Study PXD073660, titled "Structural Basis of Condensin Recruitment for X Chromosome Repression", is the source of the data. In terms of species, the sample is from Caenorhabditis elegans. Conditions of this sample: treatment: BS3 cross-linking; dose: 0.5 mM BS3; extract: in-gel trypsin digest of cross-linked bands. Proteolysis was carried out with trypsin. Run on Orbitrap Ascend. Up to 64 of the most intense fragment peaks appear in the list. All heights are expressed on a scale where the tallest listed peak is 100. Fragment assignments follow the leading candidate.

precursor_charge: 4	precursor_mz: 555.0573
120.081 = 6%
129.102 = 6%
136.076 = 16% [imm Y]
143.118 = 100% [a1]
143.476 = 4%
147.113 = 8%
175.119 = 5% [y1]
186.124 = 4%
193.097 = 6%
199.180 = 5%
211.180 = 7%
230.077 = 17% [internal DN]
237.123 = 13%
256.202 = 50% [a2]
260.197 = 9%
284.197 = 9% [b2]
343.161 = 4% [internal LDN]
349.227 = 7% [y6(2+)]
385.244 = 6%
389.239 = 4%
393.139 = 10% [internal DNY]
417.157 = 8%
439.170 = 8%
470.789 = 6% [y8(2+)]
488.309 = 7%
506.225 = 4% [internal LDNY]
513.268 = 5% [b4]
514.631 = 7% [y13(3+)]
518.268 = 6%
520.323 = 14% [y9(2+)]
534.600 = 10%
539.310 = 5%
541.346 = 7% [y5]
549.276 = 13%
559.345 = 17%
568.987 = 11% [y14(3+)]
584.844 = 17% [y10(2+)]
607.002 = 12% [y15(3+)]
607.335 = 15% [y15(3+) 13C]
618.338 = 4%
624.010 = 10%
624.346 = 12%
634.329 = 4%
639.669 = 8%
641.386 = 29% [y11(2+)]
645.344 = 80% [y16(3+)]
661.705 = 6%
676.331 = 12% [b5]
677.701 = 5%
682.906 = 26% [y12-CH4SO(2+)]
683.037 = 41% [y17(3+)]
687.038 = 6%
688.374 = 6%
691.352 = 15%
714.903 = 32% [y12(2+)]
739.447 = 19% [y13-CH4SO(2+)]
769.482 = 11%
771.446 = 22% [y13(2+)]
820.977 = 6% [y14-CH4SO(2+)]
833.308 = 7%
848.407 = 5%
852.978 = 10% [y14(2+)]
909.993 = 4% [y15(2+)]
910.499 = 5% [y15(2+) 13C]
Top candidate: [+57.0215]-ILDNYLM[+15.9949]LEVKDRPVIGR (prob. 75%)
Precursor neutral mass: 2216.200 Da